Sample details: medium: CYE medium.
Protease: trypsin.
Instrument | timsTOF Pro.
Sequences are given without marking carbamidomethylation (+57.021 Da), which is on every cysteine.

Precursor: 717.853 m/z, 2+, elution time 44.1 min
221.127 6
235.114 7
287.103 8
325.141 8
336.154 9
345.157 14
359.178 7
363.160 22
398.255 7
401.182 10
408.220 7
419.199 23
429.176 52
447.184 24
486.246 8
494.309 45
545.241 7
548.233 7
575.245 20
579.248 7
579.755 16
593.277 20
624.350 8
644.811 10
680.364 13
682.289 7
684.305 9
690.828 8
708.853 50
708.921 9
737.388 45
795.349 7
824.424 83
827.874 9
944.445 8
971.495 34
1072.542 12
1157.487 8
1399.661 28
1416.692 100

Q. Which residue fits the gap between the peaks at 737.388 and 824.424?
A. The gap comes to 87.036. The residue that fits is serine (S), residue mass 87.032.

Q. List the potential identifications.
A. QSFTFSGGEPHIK
P(correct): 99%

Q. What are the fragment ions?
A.
- y(4), 494.309
- y(6), 680.364
- y(7), 737.388
- y(8), 824.424
- y(9), 971.495
- y(9)++, 486.246
- y(10), 1072.542
- b(3), 363.160
- b(12)++, 644.811
- b(3)-H2O, 345.157
- b(4)-NH3, 447.184
- b(5)-H2O, 593.277
- b(11)-H2O, 1157.487
- b(11)-H2O++, 579.248
- b(11)-NH3++, 579.755
- prec-H2O++, 708.853
- int. SFT, 336.154

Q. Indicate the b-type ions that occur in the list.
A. b3 and b12.